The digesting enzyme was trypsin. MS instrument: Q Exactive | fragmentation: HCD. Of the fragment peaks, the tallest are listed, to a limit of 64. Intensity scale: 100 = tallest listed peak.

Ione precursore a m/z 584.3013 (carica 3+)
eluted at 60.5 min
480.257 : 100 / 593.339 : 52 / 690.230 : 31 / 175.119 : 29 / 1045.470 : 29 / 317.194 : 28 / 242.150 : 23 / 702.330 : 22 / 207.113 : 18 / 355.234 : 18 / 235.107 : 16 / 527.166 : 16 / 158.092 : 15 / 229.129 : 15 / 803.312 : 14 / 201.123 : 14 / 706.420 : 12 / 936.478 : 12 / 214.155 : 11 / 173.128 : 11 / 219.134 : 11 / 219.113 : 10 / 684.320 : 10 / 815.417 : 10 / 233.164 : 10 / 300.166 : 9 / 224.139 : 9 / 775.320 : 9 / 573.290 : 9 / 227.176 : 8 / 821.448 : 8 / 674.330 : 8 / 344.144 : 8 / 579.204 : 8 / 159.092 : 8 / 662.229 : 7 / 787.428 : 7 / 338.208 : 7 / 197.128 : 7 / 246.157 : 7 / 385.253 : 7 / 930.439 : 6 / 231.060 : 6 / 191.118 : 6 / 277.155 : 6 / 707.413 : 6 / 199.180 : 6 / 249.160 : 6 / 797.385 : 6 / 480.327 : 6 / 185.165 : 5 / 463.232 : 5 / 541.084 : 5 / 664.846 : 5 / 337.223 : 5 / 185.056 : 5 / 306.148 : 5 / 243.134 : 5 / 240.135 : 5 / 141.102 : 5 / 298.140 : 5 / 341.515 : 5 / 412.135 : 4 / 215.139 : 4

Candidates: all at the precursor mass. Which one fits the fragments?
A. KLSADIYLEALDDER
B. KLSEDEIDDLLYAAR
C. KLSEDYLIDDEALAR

Best fit: B
b and y ion matches: 1 for A, 13 for B and 3 for C.

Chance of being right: 99%
Fragment matches: 175.119 = y1 +R | 246.157 = y2 +A | 317.194 = y3 +A | 480.257 = y4 +Y | 593.339 = y5 +L | 706.420 = y6 +L | 821.448 = y7 +D | 936.478 = y8 +D | 573.290 = b5 | 702.330 = b6 +E | 815.417 = b7 +I | 930.439 = b8 +D | 1045.470 = b9 +D | 158.092 = y1-NH3 | 229.129 = y2-NH3 | 300.166 = y3-NH3 | 463.232 = y4-NH3 | 684.320 = b6-H2O | 173.128 = int. LS-CO | 199.180 = int. LL-CO | 201.123 = int. LS | 207.113 = int. YA-CO | 215.139 = int. EI-CO | 227.176 = int. LL | 231.060 = int. DD | 235.107 = int. YA | 243.134 = int. EI | 249.160 = int. LY-CO | 277.155 = int. LY | 344.144 = int. IDD